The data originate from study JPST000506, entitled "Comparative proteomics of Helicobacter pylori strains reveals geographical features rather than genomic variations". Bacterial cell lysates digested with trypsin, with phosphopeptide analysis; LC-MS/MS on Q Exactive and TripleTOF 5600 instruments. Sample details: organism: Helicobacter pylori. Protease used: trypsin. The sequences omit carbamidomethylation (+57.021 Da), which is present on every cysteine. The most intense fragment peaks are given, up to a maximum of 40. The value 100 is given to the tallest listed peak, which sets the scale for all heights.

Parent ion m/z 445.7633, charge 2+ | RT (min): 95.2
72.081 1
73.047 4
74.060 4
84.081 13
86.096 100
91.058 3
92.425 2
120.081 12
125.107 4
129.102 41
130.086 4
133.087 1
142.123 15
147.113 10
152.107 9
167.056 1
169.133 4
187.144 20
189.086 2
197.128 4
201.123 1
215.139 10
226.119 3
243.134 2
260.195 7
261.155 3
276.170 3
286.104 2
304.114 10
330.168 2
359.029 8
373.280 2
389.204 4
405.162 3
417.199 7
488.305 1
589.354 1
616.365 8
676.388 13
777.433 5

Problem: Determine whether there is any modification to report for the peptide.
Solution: No.

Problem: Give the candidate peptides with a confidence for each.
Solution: LTSTDILK
ID confidence: secure, 99%
Close rivals: none in contention

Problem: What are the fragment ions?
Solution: imm L/I 86.096, y1-H2O 129.102, a2 187.144, y6 676.388, imm K-NH3 84.081, y1 147.113, b2 215.139, internal-STD 304.114, y2 260.195, internal-STDI 417.199, y7 777.433, imm T 74.060, y1-NH3 130.086, b2-H2O 197.128, internal-TSTD 405.162, y3 373.280, internal-TS 189.086, internal-STD-H2O 286.104, internal-TDI 330.168, y5 589.354, y4 488.305

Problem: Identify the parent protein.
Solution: Ribonucleoside-diphosphate reductase subunit alpha (nrdA, P55982, Helicobacter pylori), residues 471 to 478.